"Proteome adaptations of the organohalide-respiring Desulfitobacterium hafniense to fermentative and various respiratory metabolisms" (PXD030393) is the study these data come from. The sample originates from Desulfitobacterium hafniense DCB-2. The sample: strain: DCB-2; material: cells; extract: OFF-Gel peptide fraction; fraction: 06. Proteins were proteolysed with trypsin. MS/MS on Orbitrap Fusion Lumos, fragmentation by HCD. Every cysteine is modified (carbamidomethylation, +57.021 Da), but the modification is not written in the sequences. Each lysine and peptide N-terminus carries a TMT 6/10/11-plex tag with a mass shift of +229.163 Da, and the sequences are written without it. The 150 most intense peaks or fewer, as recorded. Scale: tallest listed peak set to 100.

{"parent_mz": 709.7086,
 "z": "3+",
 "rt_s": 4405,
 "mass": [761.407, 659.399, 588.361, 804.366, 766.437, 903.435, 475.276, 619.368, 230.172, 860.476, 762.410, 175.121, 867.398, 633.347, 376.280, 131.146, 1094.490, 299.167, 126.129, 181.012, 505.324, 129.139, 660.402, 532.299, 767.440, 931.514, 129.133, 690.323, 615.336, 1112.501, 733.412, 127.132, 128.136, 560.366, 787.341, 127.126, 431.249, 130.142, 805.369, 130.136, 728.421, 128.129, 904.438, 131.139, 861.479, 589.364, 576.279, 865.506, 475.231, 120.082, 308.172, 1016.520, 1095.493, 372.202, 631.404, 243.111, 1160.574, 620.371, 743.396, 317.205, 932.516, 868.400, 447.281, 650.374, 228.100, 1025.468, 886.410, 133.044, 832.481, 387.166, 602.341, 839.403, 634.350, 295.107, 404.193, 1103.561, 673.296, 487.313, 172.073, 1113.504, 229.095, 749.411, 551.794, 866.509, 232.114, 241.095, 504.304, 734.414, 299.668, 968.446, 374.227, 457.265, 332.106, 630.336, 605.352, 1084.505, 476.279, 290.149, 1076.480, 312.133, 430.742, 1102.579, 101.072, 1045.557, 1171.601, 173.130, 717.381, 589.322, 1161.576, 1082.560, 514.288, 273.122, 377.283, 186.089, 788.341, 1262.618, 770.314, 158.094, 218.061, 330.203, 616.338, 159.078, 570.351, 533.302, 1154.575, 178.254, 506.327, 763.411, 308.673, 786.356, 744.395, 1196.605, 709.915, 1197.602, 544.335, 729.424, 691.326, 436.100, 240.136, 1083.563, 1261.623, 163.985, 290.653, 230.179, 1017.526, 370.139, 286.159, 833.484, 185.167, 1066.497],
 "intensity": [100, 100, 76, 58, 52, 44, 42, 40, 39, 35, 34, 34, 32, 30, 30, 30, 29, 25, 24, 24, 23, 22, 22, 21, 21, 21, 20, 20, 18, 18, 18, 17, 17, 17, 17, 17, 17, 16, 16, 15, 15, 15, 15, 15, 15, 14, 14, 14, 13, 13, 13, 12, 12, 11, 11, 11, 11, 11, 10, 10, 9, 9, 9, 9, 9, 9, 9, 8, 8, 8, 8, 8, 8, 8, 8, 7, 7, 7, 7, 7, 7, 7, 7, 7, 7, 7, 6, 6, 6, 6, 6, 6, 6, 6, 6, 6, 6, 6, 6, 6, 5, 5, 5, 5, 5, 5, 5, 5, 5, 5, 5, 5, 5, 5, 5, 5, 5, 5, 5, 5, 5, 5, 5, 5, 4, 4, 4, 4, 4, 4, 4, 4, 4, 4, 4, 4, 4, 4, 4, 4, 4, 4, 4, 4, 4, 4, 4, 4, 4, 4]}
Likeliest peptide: SNTTQVANGCVFNEK (secure, 99%)
Modifications: only the fixed ones
Molecular formula: C84[13C]8H149N23[15N]2O30S
Calculated monoisotopic mass: 2126.0832 Da
Bonds covered: 14 of 14
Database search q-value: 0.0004
Identified fragments:
- 761.407: b5
- 766.437: y4
- 619.368: y3
- 230.172: whole tag
- 860.476: b6
- 762.410: b5 M+1
- 633.347: b4
- 376.280: y1
- 131.146: reporter ion
- 126.129: reporter ion
- 505.324: y2
- 129.139: reporter ion
- 532.299: b3
- 767.440: y4 M+1
- 931.514: b7
- 129.133: reporter ion
- 615.336: b4-H2O
- 733.412: a5
- 127.132: reporter ion
- 128.136: reporter ion
- 127.126: reporter ion
- 431.249: b2
- 130.142: reporter ion
- 130.136: reporter ion
- 128.129: reporter ion
- 131.139: reporter ion
- 861.479: b6 M+1
- 865.506: y5
- 120.082: immonium F
- 243.111: internal ANG
- 620.371: y3 M+1
- 743.396: b5-H2O
- 317.205: b1
- 932.516: b7 M+1
- 133.044: immonium C(cam)
- 832.481: a6
- 602.341: y3-NH3
- 634.350: b4 M+1
- 487.313: y2-H2O
- 749.411: y4-NH3
- 866.509: y5 M+1
- 504.304: a3
- 734.414: a5 M+1
- 332.106: internal NGC
- 605.352: a4
- 1102.579: b9
- 101.072: immonium Q
- 1045.557: b8
- 1082.560: y7
- 514.288: b3-H2O
- 377.283: y1 M+1
- 1262.618: b10
- 616.338: b4-H2O M+1
- 533.302: b3 M+1
- 506.327: y2 M+1
- 763.411: b5 M+2
- 744.395: b5-H2O M+1
- 1196.605: y8
- 1197.602: y8 M+1
- 1083.563: y7 M+1
- 833.484: a6 M+1